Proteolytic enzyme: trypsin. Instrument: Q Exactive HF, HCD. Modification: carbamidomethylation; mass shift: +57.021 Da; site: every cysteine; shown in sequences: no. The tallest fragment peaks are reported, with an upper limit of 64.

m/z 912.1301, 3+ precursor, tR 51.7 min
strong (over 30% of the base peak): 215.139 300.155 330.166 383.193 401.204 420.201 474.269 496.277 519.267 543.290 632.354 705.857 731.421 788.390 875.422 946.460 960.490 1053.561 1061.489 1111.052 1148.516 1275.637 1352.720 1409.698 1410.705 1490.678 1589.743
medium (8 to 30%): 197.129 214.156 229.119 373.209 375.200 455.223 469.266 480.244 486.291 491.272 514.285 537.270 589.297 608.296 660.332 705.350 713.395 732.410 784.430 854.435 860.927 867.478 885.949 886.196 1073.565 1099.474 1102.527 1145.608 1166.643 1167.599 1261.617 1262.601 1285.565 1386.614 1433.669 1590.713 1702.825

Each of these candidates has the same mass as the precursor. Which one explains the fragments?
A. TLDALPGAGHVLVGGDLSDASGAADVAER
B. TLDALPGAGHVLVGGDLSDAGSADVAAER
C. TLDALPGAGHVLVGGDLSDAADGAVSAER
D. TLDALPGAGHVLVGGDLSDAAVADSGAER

Which one? A, TLDALPGAGHVLVGGDLSDASGAADVAER.

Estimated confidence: almost certain
Fragment assignments: b3 330.166, b4 401.204, y9 875.422, internal-LDA 300.155, y4 474.269, y8 788.390, b4-H2O 383.193, y24++ 1111.052, y10 946.460, y16 1490.678, b2 215.139, internal-PGAGHV 519.267, y12 1148.516, y11 1061.489, b5-H2O 496.277, internal-PGAGH 420.201, y17 1589.743, y18 1702.825, y6 660.332, y13 1261.617, b2-H2O 197.129, b5 514.285, y5 589.297, y15 1433.669, a5 486.291, y3 375.200, y24-NH3++ 1102.527, y25++ 1167.599, a4 373.209, b19-H2O++ 885.949, internal-LD 229.119